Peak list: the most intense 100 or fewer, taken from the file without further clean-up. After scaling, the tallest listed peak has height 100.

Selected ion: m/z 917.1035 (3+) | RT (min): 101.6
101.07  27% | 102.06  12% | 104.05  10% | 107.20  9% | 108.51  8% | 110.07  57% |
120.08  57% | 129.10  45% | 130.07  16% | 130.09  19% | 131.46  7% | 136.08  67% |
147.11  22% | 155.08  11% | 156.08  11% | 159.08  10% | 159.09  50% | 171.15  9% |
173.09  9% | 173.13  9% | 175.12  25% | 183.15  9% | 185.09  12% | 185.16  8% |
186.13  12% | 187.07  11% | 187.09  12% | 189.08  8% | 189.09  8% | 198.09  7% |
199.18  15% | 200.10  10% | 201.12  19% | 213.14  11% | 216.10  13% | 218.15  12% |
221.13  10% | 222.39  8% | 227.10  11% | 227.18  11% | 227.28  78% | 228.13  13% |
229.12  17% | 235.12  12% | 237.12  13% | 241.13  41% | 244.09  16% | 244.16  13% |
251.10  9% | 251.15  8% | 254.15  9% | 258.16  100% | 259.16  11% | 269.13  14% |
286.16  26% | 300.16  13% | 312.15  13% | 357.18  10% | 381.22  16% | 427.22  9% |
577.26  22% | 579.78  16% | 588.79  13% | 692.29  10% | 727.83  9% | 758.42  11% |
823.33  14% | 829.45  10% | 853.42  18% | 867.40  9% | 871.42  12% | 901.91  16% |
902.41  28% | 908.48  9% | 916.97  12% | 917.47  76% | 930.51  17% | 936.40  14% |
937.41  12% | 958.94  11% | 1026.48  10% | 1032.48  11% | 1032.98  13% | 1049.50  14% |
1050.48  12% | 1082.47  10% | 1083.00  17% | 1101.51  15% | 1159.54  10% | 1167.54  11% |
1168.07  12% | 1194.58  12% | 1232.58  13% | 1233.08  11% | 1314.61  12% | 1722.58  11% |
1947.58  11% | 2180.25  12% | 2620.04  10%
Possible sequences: unassigned
Observed mass: 2748.289 Da

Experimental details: The sample was digested using trypsin. Fragmentation = HCD.